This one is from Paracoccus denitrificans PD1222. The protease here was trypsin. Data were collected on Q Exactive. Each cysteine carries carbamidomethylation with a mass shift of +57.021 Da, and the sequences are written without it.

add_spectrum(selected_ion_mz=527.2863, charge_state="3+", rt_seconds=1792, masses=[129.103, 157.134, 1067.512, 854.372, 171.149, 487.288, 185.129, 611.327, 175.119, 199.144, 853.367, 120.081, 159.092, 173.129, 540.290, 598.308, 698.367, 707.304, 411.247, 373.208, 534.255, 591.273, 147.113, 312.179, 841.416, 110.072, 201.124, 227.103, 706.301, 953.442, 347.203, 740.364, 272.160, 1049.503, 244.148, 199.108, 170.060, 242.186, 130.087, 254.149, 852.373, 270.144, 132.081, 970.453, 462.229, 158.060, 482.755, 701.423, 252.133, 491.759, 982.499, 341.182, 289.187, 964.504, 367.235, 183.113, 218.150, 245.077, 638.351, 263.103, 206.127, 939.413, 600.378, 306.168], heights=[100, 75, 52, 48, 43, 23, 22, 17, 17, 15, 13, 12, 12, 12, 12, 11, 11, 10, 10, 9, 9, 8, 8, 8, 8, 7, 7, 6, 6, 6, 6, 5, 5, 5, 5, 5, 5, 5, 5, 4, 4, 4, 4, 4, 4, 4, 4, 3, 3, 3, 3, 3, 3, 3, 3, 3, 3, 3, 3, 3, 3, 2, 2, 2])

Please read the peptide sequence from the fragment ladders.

The neutral mass of the precursor (m/z 527.2863, 3+) is 1578.837 Da.

The y ladder begins at 19.018 (water plus a proton) and is read from the C-terminus:
y1 175.119: +156.101 = R
y2 312.179: +137.060 = H
y3 411.247: +99.068 = V
y4 540.290: +129.043 = E
y5 611.327: +71.037 = A
y6 740.364: +129.037 = E
y7 841.416: +101.052 = T
y8 970.453: +129.037 = E
y9 1067.512: +97.059 = P
Step from the final y ion to the whole peptide (MH+): 512.33 = an unread stretch

b ladder, starting at 1.007 for a proton, read from the N-terminus:
b2 185.129: +184.122 = a gap consistent with A + L/I
b3 272.160: +87.031 = S

Joining the ladders at b 272.160 and y 1067.512: 241.18 = a gap consistent with K + L/I

That gives [184.122 Da]S[241.18 Da]PETEAEVHR; these steps do not settle the rest.

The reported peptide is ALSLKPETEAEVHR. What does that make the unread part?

Gap 184.122 -> AL (184.121)
Gap 241.18 -> LK (241.179)
The whole peptide comes to 1578.837 Da, against 1578.837 measured.

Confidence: high, 99%
Matched peaks: a2 (157.13) | y9 (1067.51) | b2 (185.13) | y5 (611.33) | y1 (175.12) | internal-LS-CO (173.13) | y4 (540.29) | y10^2 (598.31) | y12^2 (698.37) | y3 (411.25) | y9^2 (534.26) | y2 (312.18) | y7 (841.42) | H immonium (110.07) | internal-LS (201.12) | internal-PE (227.10) | y8-NH3 (953.44) | y6 (740.36) | b3 (272.16) | y9-H2O (1049.50) | internal-PE-CO (199.11) | internal-LK (242.19) | b3-H2O (254.15) | y8 (970.45) | b4-H2O (367.24) | internal-LS-H2O (183.11) | y3^2 (206.13) | y5^2 (306.17)